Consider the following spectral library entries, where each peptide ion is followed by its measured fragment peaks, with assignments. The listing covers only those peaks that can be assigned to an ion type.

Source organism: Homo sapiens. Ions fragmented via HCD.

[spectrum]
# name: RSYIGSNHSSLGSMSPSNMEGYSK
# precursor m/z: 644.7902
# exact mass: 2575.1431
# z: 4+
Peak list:
110.071/4 H immonium
129.102/5 y1-H2O
136.075/5 Y immonium
157.097/7 internal-SP-CO
185.092/7 internal-SP
234.145/10 y2
299.133/6 internal-PSN
454.228/18 y4
458.224/10 b8++
492.735/4 b9-H2O++
497.717/4 y9-H2O++
498.211/5 y9-NH3++
501.739/17 b9++
506.723/58 y9++
522.240/7 b15+++
536.250/25 b10-H2O++
545.255/15 b10++
550.239/9 y10++
559.216/4 internal-PSNME
583.269/17 y5
592.794/14 b11-H2O++
601.798/14 b11++
621.301/5 b12-H2O++
621.800/5 b12-NH3++
630.308/35 b12++
664.818/100 b13-H2O++
673.823/63 b13++
714.310/14 y6
730.339/22 b14-H2O++
739.343/12 b14++
773.854/28 b15-H2O++
778.384/11 b7
782.863/22 b15++
828.352/25 y7
866.393/6 b17-NH3++
898.362/4 y8-NH3
915.385/32 y8
994.428/6 y9-H2O
1002.481/2 b9
1012.436/50 y9
1099.474/9 y10
Confidence: very strong